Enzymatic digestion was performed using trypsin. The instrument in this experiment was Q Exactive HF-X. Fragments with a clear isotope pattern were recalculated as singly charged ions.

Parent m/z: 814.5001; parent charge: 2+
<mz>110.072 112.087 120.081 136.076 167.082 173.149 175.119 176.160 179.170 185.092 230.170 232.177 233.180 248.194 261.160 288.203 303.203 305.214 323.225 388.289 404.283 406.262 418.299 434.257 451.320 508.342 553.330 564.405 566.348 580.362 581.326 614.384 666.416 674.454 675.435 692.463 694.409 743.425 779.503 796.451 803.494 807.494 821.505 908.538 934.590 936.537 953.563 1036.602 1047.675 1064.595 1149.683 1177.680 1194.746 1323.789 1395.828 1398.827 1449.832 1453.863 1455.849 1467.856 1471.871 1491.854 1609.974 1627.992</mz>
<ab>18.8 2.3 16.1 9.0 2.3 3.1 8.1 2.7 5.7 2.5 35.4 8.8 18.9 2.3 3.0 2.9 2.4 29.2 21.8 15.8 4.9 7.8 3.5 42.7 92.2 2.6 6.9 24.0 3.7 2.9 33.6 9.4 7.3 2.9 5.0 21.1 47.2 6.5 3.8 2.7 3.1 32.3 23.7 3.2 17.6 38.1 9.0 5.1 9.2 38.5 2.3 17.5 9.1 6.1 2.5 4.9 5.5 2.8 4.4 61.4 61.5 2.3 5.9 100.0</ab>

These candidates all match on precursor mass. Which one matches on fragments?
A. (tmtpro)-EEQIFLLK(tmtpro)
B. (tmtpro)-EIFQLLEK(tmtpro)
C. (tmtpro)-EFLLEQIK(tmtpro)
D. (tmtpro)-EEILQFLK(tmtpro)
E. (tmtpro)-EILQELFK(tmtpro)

C

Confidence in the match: 99%
Marked peaks:
* 451.320 = y(1)
* 564.405 = y(2)
* 692.463 = y(3)
* 821.505 = y(4)
* 934.590 = y(5)
* 1047.675 = y(6)
* 1194.746 = y(7)
* 434.257 = b(1)
* 581.326 = b(2)
* 694.409 = b(3)
* 807.494 = b(4)
* 936.537 = b(5)
* 1064.595 = b(6)
* 1177.680 = b(7)
* 674.454 = y(3)-18
* 675.435 = y(3)-17
* 803.494 = y(4)-18
* 406.262 = a(1)
* 553.330 = a(2)
* 666.416 = a(3)
* 779.503 = a(4)
* 908.538 = a(5)
* 1036.602 = a(6)
* 1149.683 = a(7)
* 1627.992 = p
* 261.160 = internal FL
* 120.081 = immonium F
* 305.214 = cleaved tag